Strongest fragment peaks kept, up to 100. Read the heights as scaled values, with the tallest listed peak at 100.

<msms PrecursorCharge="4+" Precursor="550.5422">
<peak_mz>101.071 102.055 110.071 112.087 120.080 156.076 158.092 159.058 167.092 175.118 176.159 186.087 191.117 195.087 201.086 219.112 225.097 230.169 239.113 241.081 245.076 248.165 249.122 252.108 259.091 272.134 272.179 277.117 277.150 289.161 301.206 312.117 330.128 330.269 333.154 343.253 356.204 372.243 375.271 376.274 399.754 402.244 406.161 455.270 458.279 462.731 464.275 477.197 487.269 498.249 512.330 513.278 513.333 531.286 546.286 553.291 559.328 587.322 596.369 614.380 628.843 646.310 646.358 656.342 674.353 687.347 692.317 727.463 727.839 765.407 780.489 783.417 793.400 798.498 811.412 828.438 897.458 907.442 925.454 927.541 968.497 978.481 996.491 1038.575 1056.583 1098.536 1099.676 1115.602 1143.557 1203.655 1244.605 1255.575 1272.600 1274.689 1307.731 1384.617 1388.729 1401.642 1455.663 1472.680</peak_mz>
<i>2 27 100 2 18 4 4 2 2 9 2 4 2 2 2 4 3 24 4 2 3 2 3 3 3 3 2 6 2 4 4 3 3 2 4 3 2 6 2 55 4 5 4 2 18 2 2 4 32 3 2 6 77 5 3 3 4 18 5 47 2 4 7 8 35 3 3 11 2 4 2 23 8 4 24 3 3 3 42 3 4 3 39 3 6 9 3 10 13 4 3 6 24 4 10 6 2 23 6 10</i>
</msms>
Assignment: (tmt)-LDESHNAFEEALTHK(tmt)
Certainty: 99%
Error: +1.1 ppm; Backbone bonds with an ion: 14 of 14; Measured neutral mass: 2198.140 Da
Peak assignments: imm. H 110.071, y2 513.333, y1 376.274, y3 614.380, b6 925.454, b7 996.491, b4 674.353, imm. E 102.055, tag ion 230.169, b5 811.412, b9 1272.600, b10 1401.642, a5 783.417, imm. F 120.080, b2 458.279, b3 587.322, b8 1143.557, y4 727.463, b11 1472.680, b4-H2O 656.342, a4 646.358, b10-NH3 1384.617, int FE 277.117, b9-NH3 1255.575, y7 1056.583, b11-NH3 1455.663, y3-H2O 596.369, int NA-CO 158.092, int NAF 333.154, int NA 186.087, y5^2+ 399.754, y5 798.498, y8 1203.655, int FEE 406.161, int TH 239.113, a3 559.328, y9 1274.689, int AFEE 477.197, a7 968.497, int AF 219.112, y6 927.541, int EEA 330.128, y7-H2O 1038.575, prec-NH3^4+ 546.286, int EE 259.091, b7-H2O 978.481, a9 1244.605, int SH 225.097, b6-H2O 907.442, int DE 245.076, int FE-CO 249.122, int HN 252.108, b10-H2O^2+ 692.317, a6 897.458, b1 343.253, int EEA-H2O 312.117, int EA 201.086, y10 1388.729, int AF-CO 191.117, y6-H2O^2+ 455.270, int EE-H2O 241.081, y6^2+ 464.275, y9-H2O^2+ 628.843, b11-H2O^2+ 727.839, y5-H2O 780.489

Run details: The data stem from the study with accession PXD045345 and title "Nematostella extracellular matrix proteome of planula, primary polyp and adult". The material is from Nematostella vectensis. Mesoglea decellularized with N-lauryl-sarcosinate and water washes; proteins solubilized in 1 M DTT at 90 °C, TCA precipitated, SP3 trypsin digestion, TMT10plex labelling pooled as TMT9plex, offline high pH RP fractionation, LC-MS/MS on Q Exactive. Conditions of this sample: material: decellularized mesoglea (extracellular matrix). Protease used: trypsin. The experiment used Q Exactive as its mass spectrometer.